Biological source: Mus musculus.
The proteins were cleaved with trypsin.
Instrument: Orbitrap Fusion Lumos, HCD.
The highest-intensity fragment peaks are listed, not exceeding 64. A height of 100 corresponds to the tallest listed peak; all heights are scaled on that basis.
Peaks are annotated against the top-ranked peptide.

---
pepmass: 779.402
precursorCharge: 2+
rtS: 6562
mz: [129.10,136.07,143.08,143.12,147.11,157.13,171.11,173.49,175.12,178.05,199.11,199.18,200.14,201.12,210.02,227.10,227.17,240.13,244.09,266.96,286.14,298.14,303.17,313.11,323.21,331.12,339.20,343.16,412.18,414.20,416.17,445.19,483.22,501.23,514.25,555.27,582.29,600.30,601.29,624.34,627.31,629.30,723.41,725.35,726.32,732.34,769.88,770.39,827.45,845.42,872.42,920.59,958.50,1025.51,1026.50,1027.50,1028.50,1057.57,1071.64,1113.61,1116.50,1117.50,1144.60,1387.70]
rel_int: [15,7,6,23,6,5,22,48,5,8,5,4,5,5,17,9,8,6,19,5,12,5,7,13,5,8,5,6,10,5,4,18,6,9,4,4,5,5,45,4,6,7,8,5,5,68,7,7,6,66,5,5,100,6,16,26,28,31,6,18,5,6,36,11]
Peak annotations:
143.12	a2
171.11	b2
199.11	PE-CO internal
199.18	LL-CO internal
227.10	PE internal
227.17	LL internal
244.09	DQ internal
286.14	b3
298.14	PEA internal
313.11	DQS-H2O internal
331.12	DQS internal
343.16	VDQ internal
414.20	b4
445.19	y4
483.22	b5-H2O
501.23	b5
582.29	b6-H2O
600.30	b6
601.29	y5
732.34	y6
770.39	precursor-H2O(2+)
845.42	y7
958.50	y8
1057.57	y9
1113.61	b10
1144.60	y10
1387.70	y12
ID: AVDQSVLLMRPEAE
ID confidence: near certain, 99%
Monoisotopic mass: 1556.7868 Da | Matched intensity: 63% | Organism: Bos taurus | Observed mass: 1556.789 Da | Peptide ends: one end was not made by the enzyme | Order not fixed by the main ion series: A1-V2, P11-E14